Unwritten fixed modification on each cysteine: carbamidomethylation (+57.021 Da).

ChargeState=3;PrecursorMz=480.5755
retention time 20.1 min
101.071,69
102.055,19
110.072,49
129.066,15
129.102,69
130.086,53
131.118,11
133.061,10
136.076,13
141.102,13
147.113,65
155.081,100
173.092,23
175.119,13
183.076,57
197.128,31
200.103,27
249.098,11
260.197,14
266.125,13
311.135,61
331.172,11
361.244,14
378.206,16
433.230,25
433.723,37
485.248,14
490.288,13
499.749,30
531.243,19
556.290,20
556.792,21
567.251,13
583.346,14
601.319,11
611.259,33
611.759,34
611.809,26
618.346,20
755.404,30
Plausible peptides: {"EAQLDQHQETIK": "99%"}
Elemental formula: C60H98N18O23
Mass error: -0.4 ppm
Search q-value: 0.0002
Taxon: Sparus aurata
Neutral mass: 1438.705 Da
Stretches of unproven order: E1-Q3, D5-Q6
Fragment annotation:
immonium Q: 101.071
a1: 102.055
immonium H: 110.072
y1-H2O: 129.102
y1-NH3: 130.086
y1: 147.113
a2: 173.092
b2-H2O: 183.076
AQ internal: 200.103
y2: 260.197
QH internal: 266.125
b3-H2O: 311.135
y3: 361.244
y6++: 378.206
y7-H2O++: 433.230
y7-NH3++: 433.723
y4: 490.288
y8++: 499.749
y9++: 556.290
y9++ M+1: 556.792
y5-NH3: 601.319
y10-NH3++: 611.809
y5: 618.346
y6: 755.404

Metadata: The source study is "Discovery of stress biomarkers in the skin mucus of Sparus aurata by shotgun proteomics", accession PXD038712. The sample was taken from Sparus aurata. Experimental condition: material: skin mucus; treatment: hypoxia. Proteins were cut into peptides with trypsin. The mass spectrometer was Q Exactive.